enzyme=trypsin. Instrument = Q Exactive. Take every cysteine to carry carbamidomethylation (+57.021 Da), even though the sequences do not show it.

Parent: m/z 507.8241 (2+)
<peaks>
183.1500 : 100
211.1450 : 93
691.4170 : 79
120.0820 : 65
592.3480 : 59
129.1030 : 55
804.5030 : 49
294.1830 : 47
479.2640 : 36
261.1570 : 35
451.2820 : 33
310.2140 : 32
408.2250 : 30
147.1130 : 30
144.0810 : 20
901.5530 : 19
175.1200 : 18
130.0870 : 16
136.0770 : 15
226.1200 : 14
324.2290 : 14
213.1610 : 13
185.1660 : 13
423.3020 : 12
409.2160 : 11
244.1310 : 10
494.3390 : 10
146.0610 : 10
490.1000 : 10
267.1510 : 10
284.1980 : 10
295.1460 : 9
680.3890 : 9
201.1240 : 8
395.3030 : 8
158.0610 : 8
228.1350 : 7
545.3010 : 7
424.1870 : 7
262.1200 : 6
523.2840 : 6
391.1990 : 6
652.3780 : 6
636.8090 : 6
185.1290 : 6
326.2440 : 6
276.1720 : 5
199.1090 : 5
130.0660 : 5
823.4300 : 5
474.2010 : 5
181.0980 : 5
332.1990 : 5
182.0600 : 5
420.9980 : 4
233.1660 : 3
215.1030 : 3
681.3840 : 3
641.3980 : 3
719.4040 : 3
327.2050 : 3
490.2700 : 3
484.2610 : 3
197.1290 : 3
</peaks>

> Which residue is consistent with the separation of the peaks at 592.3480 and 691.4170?
With a residue mass of 99.0684, valine (V) matches the gap of 99.0690.

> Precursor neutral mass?
1013.634 Da, the result of (m/z minus 1.00728) times 2.

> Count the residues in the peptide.
Residue count: 9.

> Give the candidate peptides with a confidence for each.
LPLVLAFNK
Reliability: 99%

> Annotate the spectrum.
120.0820 [F immonium], 129.1030 [y(1)-H2O], 130.0870 [y(1)-NH3], 147.1130 [y(1)], 183.1500 [a(2)], 185.1290 [int LA], 185.1660 [int LV-CO], 211.1450 [b(2)], 213.1610 [int LV], 244.1310 [y(2)-NH3], 261.1570 [y(2)], 262.1200 [int FN], 284.1980 [int VLA], 310.2140 [int PLV], 324.2290 [b(3)], 326.2440 [int LVL], 332.1990 [int LAF], 391.1990 [y(3)-NH3], 395.3030 [a(4)], 408.2250 [y(3)], 423.3020 [b(4)], 451.2820 [y(8)++], 479.2640 [y(4)], 494.3390 [int PLVLA], 592.3480 [y(5)], 691.4170 [y(6)], 804.5030 [y(7)], 901.5530 [y(8)]

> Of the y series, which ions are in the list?
y1, y2, y3, y4, y5, y6, y7 and y8.

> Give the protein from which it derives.
GPN-loop GTPase QQT2 (QQT2, Q8W586), residues 204 to 212; it is shared, with other genes numbering 2.

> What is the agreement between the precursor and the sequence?
That is an error of +6.2 ppm, since the calculated m/z is 507.8210.